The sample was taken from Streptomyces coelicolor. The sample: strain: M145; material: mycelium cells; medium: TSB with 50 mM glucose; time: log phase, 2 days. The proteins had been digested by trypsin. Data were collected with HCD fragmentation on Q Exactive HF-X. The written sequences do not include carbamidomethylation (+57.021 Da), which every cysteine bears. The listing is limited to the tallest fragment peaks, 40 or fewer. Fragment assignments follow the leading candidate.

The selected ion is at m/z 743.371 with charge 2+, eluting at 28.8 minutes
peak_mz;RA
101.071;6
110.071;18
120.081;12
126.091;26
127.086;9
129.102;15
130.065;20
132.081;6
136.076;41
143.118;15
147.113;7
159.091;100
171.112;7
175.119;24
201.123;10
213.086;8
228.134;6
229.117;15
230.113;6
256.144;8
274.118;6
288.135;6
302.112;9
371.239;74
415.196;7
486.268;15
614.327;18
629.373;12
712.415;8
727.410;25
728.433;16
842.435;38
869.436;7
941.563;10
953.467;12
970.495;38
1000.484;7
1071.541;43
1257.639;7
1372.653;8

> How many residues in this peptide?
12 residues in total.

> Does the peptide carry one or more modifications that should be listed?
The answer is no.

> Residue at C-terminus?
R (arginine).

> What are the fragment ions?
101.071 (immonium Q), 159.091 (immonium W), 175.119 (y1), 201.123 (a2), 213.086 (internal DP), 229.117 (b2), 230.113 (internal TQ), 274.118 (internal DW-CO), 288.135 (internal WT), 302.112 (internal DW), 371.239 (y3), 415.196 (b3), 486.268 (y4), 614.327 (y5), 727.410 (y6), 842.435 (y7), 953.467 (y8-NH3), 970.495 (y8), 1000.484 (b8), 1071.541 (y9), 1257.639 (y10), 1372.653 (y11)

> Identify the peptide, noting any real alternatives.
IDWTQDLQDPVR (very strong)

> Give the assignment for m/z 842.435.
m/z 842.435 represents y7, namely the last 7 residues (DLQDPVR), charge 1+.

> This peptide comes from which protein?
Sulfurtransferase (cysA, Q8CJU5), residues 45 to 56.